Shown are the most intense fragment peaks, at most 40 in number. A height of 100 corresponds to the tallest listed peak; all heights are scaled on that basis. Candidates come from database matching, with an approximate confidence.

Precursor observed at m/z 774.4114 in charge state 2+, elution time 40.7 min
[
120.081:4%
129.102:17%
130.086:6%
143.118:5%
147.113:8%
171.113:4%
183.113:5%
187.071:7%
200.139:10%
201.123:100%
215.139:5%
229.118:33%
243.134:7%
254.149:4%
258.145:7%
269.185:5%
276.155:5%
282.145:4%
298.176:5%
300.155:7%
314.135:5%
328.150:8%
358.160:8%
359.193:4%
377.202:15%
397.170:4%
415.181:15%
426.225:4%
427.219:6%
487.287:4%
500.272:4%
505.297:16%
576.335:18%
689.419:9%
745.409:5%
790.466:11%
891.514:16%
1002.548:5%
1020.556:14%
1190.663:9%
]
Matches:
1) DLEGLETTLAKTEK - almost certain, 99%
Elemental formula: C66H114N16O26; Monoisotopic mass: 1546.8090 Da; Precursor error: -0.5 ppm; Intensity explained: 88%; Backbone bonds with an ion: 12 of 13; Neutral mass: 1546.808 Da; Residues whose order the peaks leave open: D1-L2
Annotated peaks: 129.102 is y1-H2O, 130.086 is y1-NH3, 143.118 is GL-CO internal, 147.113 is y1, 171.113 is GL internal, 187.071 is EG internal, 200.139 is AK internal, 201.123 is a2, 215.139 is TL internal, 229.118 is b2, 243.134 is LE internal, 258.145 is y2-H2O, 276.155 is y2, 282.145 is LEG-H2O internal, 300.155 is LEG internal, 358.160 is b3, 359.193 is y3-H2O, 377.202 is y3, 397.170 is b4-H2O, 415.181 is b4, 487.287 is y4-H2O, 505.297 is y4, 576.335 is y5, 689.419 is y6, 790.466 is y7, 891.514 is y8, 1002.548 is y9-H2O, 1020.556 is y9, 1190.663 is y11

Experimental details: Experimental condition: run type: standard. The spectra were recorded with HCD fragmentation. Material: synthetic peptides.